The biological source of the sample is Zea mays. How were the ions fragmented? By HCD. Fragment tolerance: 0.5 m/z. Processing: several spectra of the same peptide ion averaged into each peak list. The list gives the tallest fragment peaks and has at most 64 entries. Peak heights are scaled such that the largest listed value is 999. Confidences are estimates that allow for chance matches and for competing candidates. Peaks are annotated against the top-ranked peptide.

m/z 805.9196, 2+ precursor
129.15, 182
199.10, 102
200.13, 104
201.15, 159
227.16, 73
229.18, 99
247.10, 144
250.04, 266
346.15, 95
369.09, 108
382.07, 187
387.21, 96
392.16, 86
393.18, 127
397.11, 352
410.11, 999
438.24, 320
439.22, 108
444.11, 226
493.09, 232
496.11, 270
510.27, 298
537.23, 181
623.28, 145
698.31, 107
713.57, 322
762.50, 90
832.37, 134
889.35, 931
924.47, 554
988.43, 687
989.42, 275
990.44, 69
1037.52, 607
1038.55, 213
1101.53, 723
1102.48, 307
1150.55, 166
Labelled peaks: y3 (387.21); y4 (444.11); y8 (832.37); y9 (889.35); y10 (988.43); y11 (1101.53); y14^2+ (713.57); b4 (397.11); b5 (510.27); b6 (623.28); b5-NH3 (493.09); b12-NH3 (1150.55); a4 or y3-H2O (369.09); y10 M+1 (989.42); y11 M+1 (1102.48)
Possible identities:
1) ANPNILVGAM(ox)VAGPDR [0.99]
Modified residues: oxidation on M10
Monoisotopic mass: 1609.8246 Da
Matched intensity: 49%
Order taken from the database: A1-N2, P3-N4, A9-A12, P14-R16